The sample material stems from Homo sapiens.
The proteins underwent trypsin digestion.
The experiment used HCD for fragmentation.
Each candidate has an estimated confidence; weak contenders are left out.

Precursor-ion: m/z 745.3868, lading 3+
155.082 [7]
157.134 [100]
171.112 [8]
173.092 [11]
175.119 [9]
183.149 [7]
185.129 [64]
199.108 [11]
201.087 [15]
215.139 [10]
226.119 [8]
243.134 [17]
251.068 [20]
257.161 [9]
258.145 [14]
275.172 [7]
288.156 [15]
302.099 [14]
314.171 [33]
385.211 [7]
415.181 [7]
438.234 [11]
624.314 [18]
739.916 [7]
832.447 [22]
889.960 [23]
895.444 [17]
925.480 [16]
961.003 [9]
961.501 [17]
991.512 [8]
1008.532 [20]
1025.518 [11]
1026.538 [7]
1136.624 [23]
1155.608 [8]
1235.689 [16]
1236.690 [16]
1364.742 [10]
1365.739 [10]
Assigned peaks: 157.134 a2+, 173.092 int EA-CO, 185.129 b2+, 201.087 int EA, 215.139 int LE-CO, 243.134 int LE, 257.161 y2-H2O+, 258.145 y2-NH3+, 275.172 y2+, 302.099 int N[+0.9840]GE, 314.171 b3+, 385.211 b4+, 415.181 int N[+0.9840]GEL, 438.234 y3+, 624.314 y4+, 832.447 y13++, 889.960 y14++, 895.444 y6+, 925.480 y15++, 961.003 y16++, 961.501 y16++ isotope, 991.512 y7-NH3+, 1008.532 y7+, 1025.518 y17++, 1136.624 y8+, 1235.689 y9+, 1236.690 y9+ isotope, 1364.742 y10+, 1365.739 y10+ isotope
Matches: {"ALEAAN[+0.9840]GELEVKIRDWYQK": "near certain"}
Calculated mass: 2233.1379 Da | Mass error: +0.3 ppm | Cleavages seen: 13 of 18 | Taxon: Homo sapiens